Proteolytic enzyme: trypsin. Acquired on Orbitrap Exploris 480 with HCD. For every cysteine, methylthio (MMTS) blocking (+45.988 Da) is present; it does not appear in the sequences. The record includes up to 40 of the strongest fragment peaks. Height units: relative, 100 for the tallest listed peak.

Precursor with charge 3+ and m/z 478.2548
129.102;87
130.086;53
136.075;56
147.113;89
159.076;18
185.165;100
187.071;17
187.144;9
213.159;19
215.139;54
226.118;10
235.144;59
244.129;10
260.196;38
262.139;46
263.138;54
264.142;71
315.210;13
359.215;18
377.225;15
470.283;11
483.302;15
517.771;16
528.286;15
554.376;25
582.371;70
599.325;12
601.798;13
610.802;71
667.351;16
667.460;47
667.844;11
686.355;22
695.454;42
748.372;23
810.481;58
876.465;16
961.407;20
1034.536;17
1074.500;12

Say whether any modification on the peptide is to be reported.
No modifications to list.

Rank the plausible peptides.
{"VIGEGTKEETELK": 0.99}

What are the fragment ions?
147.113 y1
260.196 y2
748.372 y6
876.465 y7
1034.536 y9
517.771 y9++
610.802 y11++
667.351 y12++
213.159 b2
129.102 y1-H2O
130.086 y1-NH3
601.798 y11-H2O++
185.165 a2
Further peaks fit a co-eluting peptide: RLVGGVIDK [z=2] - y2 262.139, b5 483.302, b6 582.371, b7 695.454, b8 810.481